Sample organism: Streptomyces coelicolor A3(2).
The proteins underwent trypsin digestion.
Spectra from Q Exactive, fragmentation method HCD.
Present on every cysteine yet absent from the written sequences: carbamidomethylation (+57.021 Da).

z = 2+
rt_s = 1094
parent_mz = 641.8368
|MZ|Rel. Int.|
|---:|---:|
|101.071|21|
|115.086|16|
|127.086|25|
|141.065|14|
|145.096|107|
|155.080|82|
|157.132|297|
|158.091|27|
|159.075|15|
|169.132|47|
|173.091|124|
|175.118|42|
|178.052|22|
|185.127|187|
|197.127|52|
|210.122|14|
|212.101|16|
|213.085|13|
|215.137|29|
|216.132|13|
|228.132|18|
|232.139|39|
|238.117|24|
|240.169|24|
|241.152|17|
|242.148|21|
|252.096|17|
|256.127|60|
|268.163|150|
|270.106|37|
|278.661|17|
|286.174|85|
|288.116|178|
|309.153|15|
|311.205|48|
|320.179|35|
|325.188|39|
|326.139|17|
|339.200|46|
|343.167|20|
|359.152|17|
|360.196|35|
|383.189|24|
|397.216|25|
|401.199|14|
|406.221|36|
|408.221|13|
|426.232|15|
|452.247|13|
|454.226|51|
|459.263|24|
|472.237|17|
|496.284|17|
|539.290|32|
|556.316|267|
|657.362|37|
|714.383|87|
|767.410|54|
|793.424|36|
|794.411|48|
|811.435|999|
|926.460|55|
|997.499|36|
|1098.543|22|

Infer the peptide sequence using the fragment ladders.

The neutral mass calculated from the precursor m/z 641.8368 and charge 2+ is 1281.659 Da.

Reading from the C-terminal end, the y series starts at water plus a proton (19.018):
y1 175.118: +156.100 = R
y2 232.139: +57.021 = G
y3 360.196: +128.057 = Q
y4 459.263: +99.067 = V
y5 556.316: +97.053 = P
y6 657.362: +101.046 = T
y7 714.383: +57.021 = G
y8 811.435: +97.052 = P
y9 926.460: +115.025 = D
y10 997.499: +71.039 = A
y11 1098.543: +101.044 = T
Intact peptide (MH+) less the final y ion: 184.12 = maybe A + L/I; order not shown

b ladder, read from the N-terminal end, beginning with a proton (1.007):
b2 185.127: +184.120 = maybe A + L/I; order not shown
b3 286.174: +101.047 = T
b? 472.237: +186.063 = maybe W, or A + D, or E + G; order not shown

Sequence with mass gaps: {184.120}TADPGTPVQGR.

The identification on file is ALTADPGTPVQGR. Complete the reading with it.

AL accounts for the 184.120 gap (calc. 184.121).
Its calculated mass is 1281.668 Da, and the precursor gives 1281.659.

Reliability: 0.99
Explained peaks: 101.07 imm Q | 127.09 int. PG-CO | 141.07 int. GT-H2O | 145.10 int. TA-CO | 155.08 int. PG | 157.13 a2 | 158.09 y1-NH3 | 159.08 int. GT | 169.13 int. PV-CO | 173.09 int. TA | 175.12 y1 | 185.13 b2 | 197.13 int. PV | 213.09 int. DP | 215.14 int. LT | 228.13 int. VQ | 232.14 y2 | 238.12 int. PGT-H2O | 256.13 int. PGT | 268.16 b3-H2O | 270.11 int. DPG | 286.17 b3 | 288.12 int. TAD | 320.18 y6-H2O^2 | 339.20 b4-H2O | 343.17 y3-NH3 | 360.20 y3 | 397.22 y8-H2O^2 | 401.20 int. LTAD | 406.22 y8^2 | 426.23 int. TPVQ | 452.25 int. PGTPV | 454.23 b5-H2O | 459.26 y4 | 472.24 b5 | 539.29 y5-NH3 | 556.32 y5 | 657.36 y6 | 714.38 y7 | 793.42 y8-H2O | 794.41 y8-NH3 | 811.44 y8 | 926.46 y9 | 997.50 y10 | 1098.54 y11